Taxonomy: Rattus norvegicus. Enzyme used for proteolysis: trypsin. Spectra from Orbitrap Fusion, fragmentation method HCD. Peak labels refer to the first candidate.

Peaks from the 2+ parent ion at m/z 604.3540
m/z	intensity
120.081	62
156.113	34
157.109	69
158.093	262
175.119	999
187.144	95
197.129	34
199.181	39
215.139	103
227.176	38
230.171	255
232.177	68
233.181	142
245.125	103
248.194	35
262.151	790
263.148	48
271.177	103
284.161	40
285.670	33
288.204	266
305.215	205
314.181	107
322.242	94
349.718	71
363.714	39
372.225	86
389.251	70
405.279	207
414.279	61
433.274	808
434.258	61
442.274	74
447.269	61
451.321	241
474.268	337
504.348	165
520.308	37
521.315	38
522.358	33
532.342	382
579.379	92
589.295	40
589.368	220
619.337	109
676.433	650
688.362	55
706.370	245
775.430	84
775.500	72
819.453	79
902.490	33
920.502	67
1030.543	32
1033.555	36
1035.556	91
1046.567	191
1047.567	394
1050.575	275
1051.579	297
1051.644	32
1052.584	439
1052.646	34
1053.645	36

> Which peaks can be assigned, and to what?
175.119: y1; 288.204: y2; 389.251: y3; 589.368: y5; 775.430: y7; 433.274: b1; 619.337: b3; 706.370: b4; 819.453: b5; 920.502: b6; 157.109: y1-18; 158.093: y1-17; 271.177: y2-17; 372.225: y3-17; 688.362: b4-18; 902.490: b6-18; 405.279: a1; 305.215: tag ion

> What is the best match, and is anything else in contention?
- [+304.2071]-QGESITIR, probability 99%

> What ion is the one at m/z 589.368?
The annotation at m/z 589.368 is y5, which stands for the last 5 residues (SITIR), charge 1+.